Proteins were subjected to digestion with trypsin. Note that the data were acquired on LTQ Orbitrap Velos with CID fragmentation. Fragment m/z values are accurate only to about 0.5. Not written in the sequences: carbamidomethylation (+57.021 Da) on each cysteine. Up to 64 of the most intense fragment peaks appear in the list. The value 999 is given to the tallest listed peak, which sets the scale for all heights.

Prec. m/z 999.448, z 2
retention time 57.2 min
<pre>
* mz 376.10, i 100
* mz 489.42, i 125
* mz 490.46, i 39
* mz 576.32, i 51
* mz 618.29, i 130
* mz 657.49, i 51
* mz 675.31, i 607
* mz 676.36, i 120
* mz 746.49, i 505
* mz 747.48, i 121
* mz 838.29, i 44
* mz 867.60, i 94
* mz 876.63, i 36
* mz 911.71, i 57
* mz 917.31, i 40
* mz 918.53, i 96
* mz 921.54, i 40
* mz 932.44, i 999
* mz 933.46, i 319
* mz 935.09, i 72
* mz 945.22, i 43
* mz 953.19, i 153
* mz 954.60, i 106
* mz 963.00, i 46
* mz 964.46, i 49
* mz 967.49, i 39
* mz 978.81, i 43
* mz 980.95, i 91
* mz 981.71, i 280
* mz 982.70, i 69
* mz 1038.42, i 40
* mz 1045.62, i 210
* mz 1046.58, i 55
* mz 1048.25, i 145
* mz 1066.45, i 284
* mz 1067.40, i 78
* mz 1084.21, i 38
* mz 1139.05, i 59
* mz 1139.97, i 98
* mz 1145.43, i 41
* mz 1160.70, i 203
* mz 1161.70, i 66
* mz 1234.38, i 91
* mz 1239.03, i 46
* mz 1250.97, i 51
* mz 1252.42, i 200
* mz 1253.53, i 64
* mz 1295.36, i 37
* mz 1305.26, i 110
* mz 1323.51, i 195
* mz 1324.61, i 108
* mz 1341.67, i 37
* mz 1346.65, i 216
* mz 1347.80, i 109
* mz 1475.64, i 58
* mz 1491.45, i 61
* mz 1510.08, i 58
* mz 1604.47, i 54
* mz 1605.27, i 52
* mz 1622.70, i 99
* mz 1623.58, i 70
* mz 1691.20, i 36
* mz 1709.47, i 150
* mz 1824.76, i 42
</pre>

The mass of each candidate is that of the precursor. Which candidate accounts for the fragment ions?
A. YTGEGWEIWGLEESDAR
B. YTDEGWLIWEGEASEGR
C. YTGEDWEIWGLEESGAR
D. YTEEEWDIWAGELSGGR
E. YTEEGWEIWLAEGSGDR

D: YTEEEWDIWAGELSGGR.

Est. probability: 0.99
Marked peaks:
376.10: y4 or b3-H2O
489.42: y5
490.46: y5 13C
618.29: y6
675.31: y7
676.36: y7 13C
746.49: y8
747.48: y8 13C
838.29: b6
867.60: y15++
932.44: y9
933.46: y9 13C
953.19: b7
1038.42: a8
1045.62: y10
1046.58: y10 13C
1048.25: b8-H2O
1066.45: b8
1067.40: b8 13C
1160.70: y11
1161.70: y11 13C
1234.38: b9-H2O
1252.42: b9
1253.53: b9 13C
1323.51: b10
1324.61: b10 13C
1346.65: y12
1347.80: y12 13C
1475.64: y13
1491.45: b12-H2O
1622.70: b13
1623.58: b13 13C
1709.47: b14